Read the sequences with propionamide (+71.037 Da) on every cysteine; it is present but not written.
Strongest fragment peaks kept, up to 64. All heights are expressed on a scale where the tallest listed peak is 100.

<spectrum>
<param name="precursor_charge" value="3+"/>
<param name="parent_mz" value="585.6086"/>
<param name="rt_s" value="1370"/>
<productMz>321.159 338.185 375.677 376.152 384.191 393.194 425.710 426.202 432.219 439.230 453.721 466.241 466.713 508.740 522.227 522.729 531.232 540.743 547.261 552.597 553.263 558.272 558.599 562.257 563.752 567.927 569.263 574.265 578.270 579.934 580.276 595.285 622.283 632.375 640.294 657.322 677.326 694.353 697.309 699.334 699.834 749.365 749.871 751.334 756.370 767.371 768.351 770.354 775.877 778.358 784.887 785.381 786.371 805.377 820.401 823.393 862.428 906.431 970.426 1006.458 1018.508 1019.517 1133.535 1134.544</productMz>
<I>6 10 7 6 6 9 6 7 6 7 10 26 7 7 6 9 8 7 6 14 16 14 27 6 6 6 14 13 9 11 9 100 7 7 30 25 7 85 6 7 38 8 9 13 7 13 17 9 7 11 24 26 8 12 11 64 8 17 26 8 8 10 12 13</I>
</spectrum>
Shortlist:
* QAKEEAQM[+15.9949]EVEQYR, 0.99
PTMs: oxidation on M8
Theoretical neutral mass: 1753.7941 Da
Share of listed intensity explained: 57%
Bond coverage: 8 of 13
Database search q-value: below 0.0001
Source protein: V-type proton ATPase subunit G 2 (ATP6V1G2, O95670)
Location: 35-48
Organism: Homo sapiens
Residues the ladder does not order: Q1-A2, K3-A6, Y13-R14
Explained peaks: 321.16 = y2-NH3, 338.19 = y2, 376.15 = int. M[+15.9949]EV, 384.19 = b7-H2O++, 393.19 = b7++, 439.23 = b4-H2O, 466.24 = y3, 466.71 = b8++, 522.23 = b9-H2O++, 531.23 = b9++, 540.74 = y8-H2O++, 569.26 = b5-NH3, 579.93 = precursor-NH3+++, 595.29 = y4, 640.29 = b6-NH3, 657.32 = b6, 677.33 = y5-NH3, 694.35 = y5, 767.37 = b7-H2O, 768.35 = b7-NH3, 778.36 = y12++, 785.38 = b7, 823.39 = y6, 906.43 = y7-CH4SO, 970.43 = y7

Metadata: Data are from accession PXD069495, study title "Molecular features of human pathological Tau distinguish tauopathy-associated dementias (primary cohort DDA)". This sample is of Homo sapiens origin. Sample conditions: material: cerebral cortex; clinical group: Alzheimer disease; extract: sarkosyl-insoluble fraction. Protease: trypsin. Spectrometer: timsTOF Pro.